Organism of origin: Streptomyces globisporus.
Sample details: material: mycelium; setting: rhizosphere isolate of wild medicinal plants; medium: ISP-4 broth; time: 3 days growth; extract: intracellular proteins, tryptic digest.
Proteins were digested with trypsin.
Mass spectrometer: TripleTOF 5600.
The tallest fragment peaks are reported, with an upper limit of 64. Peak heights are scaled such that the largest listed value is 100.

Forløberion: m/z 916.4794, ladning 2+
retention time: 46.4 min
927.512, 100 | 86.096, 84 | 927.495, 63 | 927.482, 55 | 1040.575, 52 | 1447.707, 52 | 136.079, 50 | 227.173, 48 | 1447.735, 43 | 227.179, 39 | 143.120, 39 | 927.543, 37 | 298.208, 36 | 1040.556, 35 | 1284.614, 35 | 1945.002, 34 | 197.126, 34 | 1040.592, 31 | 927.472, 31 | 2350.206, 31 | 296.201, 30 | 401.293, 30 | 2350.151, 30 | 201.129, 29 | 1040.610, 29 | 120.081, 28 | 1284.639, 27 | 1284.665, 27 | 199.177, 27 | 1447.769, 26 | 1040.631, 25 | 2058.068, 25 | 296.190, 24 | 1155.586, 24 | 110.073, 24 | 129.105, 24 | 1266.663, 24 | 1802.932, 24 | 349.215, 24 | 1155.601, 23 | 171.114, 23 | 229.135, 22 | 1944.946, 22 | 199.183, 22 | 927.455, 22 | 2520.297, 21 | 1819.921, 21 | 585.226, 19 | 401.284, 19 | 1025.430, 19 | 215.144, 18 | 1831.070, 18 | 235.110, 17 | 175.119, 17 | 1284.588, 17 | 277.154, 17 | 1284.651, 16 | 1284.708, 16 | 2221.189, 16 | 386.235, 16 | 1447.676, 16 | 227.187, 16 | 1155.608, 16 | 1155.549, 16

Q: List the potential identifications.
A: LTVAYEDLPWQDLLR - 0.99

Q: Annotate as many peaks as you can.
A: 86.096: immonium L/I | 175.119: y1 | 197.126: b2-H2O | 296.201: b3-H2O | 401.284: y3 | 927.512: y7 | 1040.592: y8 | 1155.608: y9 | 1266.663: y10-H2O | 1284.665: y10 | 1447.735: y11

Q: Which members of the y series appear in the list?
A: y1, y3, y7, y8, y9, y10 and y11.

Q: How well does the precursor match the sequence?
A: m/z (calc) = 916.4831; error = -4.0 ppm.